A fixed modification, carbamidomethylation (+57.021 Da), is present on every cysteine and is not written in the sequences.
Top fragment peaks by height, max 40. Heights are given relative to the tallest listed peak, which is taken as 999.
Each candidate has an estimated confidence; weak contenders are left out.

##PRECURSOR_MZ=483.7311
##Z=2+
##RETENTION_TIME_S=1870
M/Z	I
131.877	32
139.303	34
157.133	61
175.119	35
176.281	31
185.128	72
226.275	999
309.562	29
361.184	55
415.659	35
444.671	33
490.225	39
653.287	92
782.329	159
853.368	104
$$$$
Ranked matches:
1. LAEYEADR	99%
Mods: none
Formula: C41H63N11O16
Calculated monoisotopic mass: 965.4454 Da
Intensity explained: 34%
Cleavages seen: 6 of 7
Source protein: Peptidase M48 domain-containing protein (CHLRE_06g306650v5, A0A2K3DRD8)
Organism: Chlamydomonas reinhardtii
Interpreted peaks: a2 at 157.133; y1 at 175.119; b2 at 185.128; y3 at 361.184; y4 at 490.225; y5 at 653.287; y6 at 782.329; y7 at 853.368

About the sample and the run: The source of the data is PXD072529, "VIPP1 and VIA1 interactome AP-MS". Species in the dataset: Synechocystis sp. PCC 6803 and Chlamydomonas reinhardtii. The sample: extract: co-immunoprecipitation eluate, in-gel trypsin digest. The protease used was trypsin. These are HCD spectra.